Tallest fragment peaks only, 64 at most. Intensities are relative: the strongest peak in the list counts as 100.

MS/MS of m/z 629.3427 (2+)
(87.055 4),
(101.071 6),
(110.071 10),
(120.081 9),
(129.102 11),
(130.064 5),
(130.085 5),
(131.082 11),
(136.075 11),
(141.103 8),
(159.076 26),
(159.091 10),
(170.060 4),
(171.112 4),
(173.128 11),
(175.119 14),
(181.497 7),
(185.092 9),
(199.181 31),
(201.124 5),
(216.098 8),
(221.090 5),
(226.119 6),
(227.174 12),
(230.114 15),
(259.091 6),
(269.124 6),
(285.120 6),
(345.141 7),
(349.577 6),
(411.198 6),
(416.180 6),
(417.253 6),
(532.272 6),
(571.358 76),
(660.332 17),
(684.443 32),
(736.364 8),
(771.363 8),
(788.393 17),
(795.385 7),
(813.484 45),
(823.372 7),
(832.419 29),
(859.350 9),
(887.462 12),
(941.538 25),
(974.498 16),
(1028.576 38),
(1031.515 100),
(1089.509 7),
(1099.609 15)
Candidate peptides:
* SAASQELPVSLR (prob. 99%)
Molecular formula: C53H92N16O19
Monoisotopic mass: 1256.6725 Da
Share of listed intensity explained: 41%
Backbone bonds with an ion: 7 of 11
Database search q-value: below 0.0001
Order not fixed by the main ion series: S1-A2, P8-L11
Marked peaks:
- y1, 175.119
- y5, 571.358
- y6, 684.443
- y7, 813.484
- y8, 941.538
- y9, 1028.576
- y10, 1099.609
- b2, 159.076
- b3, 230.114
- a2, 131.082
- int. SQE, 345.141
- int. ASQE, 416.180
- imm. Q, 101.071

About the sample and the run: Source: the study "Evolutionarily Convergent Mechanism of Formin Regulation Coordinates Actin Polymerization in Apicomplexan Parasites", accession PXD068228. This sample is of Toxoplasma gondii ME49 origin. Sample details: strain: ME49; extract: in-gel tryptic digest. Enzyme: trypsin. Acquisition was done on Orbitrap Eclipse.